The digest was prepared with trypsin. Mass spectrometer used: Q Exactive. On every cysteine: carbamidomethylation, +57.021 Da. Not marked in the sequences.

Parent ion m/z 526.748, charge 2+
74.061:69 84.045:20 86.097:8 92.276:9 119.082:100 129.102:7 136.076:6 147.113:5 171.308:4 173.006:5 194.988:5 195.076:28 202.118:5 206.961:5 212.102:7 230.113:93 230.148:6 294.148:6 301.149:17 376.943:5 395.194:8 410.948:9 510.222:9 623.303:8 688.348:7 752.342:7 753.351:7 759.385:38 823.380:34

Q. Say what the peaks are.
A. 74.061 (a1), 84.045 (immonium E-H2O), 86.097 (immonium L/I), 129.102 (y1-H2O), 147.113 (y1), 202.118 (a2), 212.102 (b2-H2O), 230.113 (b2), 230.148 (y2-CH4SO), 294.148 (y2), 301.149 (b3), 395.194 (y3), 510.222 (y4), 623.303 (y5), 688.348 (y6-CH4SO), 752.342 (y6), 759.385 (y7-CH4SO), 823.380 (y7)

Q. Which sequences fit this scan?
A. TQAEIDTM[Oxidation]K
Conf.: 99%

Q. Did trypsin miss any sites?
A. Missed sites: 0.

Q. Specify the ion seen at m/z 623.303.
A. The annotation at m/z 623.303 is y5, which stands for the last 5 residues (IDTMK), charge 1+.

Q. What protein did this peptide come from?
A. Fucoxanthin chlorophyll a/c light-harvesting protein, lhcr type (Lhcr14, B8C0K4, Thalassiosira pseudonana), residues 164 to 172.

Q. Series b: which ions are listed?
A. b2 and b3.